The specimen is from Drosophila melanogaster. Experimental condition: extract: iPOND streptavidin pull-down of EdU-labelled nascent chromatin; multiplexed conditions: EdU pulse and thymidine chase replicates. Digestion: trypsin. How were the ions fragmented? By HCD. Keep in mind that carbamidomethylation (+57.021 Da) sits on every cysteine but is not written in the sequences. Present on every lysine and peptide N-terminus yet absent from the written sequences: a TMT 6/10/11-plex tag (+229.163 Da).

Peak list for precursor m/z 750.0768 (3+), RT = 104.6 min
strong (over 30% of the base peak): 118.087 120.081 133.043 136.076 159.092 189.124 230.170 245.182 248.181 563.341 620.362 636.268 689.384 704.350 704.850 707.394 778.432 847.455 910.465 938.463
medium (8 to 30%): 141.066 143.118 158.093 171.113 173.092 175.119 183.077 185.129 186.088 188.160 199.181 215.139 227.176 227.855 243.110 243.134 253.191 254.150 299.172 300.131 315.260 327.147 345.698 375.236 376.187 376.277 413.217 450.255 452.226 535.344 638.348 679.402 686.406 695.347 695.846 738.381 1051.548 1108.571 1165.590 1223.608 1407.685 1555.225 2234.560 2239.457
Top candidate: YGIGSACIGGGQGIALLLEAV - near certain, 99%
Mods: only the fixed ones; Elemental formula: C97[13C]4H167N24[15N]O30S; Theoretical neutral mass: 2247.2136 Da; Intensity explained: 47%; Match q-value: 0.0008; Protein match: HL08109p (Acaa, Q9VL70)
Peaks accounted for: y1 118.087; Imm-C(cam) 133.043; Imm-Y 136.076; y2-H2O 171.113; y2 189.124; intact tag 230.170; GGQ internal 243.110; QGI internal 299.172; GGGQ internal 300.131; b2 450.255; a3 535.344; b3 563.341; b4 620.362; a5 679.402; b5-H2O 689.384; b5 707.394; b6 778.432; a7 910.465; b7 938.463; b8 1051.548; b9 1108.571; b10 1165.590; b13 1407.685